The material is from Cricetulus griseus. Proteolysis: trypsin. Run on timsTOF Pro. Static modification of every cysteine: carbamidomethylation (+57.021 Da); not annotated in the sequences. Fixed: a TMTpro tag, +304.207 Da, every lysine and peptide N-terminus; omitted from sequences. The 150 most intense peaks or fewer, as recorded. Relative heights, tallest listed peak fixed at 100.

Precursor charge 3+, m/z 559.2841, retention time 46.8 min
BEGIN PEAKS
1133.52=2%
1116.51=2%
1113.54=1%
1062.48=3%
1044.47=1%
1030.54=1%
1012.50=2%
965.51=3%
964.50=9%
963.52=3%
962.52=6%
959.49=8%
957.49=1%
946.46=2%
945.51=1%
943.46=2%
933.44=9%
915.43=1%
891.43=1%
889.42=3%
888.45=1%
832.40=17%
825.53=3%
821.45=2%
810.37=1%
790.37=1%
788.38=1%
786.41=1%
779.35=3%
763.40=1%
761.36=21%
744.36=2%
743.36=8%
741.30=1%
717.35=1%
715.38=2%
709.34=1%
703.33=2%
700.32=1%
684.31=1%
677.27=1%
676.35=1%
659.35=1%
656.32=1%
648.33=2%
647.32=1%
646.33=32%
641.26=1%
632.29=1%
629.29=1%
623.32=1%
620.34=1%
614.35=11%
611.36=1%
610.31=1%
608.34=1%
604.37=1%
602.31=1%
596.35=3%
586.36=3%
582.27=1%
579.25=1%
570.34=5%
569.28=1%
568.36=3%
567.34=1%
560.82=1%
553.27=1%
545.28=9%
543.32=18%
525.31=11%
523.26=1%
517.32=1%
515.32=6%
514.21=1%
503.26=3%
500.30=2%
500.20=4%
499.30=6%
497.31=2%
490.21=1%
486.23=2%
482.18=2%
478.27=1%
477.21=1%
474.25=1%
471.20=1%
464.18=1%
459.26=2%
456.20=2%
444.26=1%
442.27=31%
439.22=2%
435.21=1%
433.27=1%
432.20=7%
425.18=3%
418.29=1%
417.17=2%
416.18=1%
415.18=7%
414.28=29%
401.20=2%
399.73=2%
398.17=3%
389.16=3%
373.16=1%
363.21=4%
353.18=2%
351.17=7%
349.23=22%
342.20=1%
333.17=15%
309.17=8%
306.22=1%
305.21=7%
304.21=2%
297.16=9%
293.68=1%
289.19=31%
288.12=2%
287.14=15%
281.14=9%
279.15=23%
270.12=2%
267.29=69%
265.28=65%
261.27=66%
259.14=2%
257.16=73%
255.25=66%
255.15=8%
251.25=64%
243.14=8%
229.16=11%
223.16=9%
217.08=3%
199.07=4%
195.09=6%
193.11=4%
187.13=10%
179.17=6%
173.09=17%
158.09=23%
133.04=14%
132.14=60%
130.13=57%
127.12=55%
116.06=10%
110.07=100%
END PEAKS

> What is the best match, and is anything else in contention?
{"HTAETADTLCPR": 0.99}

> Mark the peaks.
  110.07 immonium H
  127.12 reporter
  130.13 reporter
  132.14 reporter
  158.09 y1-NH3
  255.15 y2-NH3
  288.12 int(TAD)
  305.21 whole tag
  306.22 whole tag M+1
  389.16 int(TADT)
  401.20 int(ADTL)
  414.28 a1
  432.20 y3
  442.27 b1
  515.32 a2
  525.31 b2-H2O
  543.32 b2
  545.28 y4
  553.27 p-H2O³⁺
  586.36 a3
  596.35 b3-H2O
  614.35 b3
  646.33 y5
  761.36 y6
  832.40 y7
  915.43 y8-H2O
  933.44 y8
  1012.50 b7-H2O
  1044.47 y9-H2O
  1062.48 y9
  1113.54 b8-H2O
  1133.52 y10

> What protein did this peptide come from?
Isoleucine--tRNA ligase, mitochondrial (Iars2, A0A8C2MXZ6), residues 993 to 1004 (other genes whose proteins hold it: 1).

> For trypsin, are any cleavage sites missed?
No site was missed.